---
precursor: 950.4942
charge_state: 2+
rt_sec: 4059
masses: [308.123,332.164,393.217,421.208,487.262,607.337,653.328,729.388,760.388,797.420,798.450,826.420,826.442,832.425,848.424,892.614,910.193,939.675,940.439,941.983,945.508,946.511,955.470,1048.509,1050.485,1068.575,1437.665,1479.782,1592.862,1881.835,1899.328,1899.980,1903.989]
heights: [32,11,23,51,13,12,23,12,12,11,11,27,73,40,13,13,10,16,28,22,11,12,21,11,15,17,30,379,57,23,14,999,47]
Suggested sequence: SGYIPSNILEPLESGAPR 0.90
Share of listed intensity explained: 82% | Bond coverage: 7 of 17 | Protein: Epidermal growth factor receptor kinase substrate 8-like protein 3 (EPS8L3, F1N4S3) | Observed mass: 1898.974 Da
Ion assignments: b3 = 308.12; b4 = 421.21; y5 = 487.26; y7 = 729.39; y8 = 826.44; b8 = 832.43; prec-NH3++ = 941.98; b9 = 945.51; b9 isotope = 946.51; y10 = 1068.58; y14 = 1479.78; y15 = 1592.86; prec = 1899.98

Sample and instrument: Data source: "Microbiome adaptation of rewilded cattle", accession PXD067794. The sample under study is from Bos taurus. Sample details: material: feces; setting: rewilded free-ranging herd, forest and coastal foraging; extract: microbial cell protein, in-gel tryptic digest. Enzyme used for proteolysis: trypsin. MS instrument: timsTOF Pro.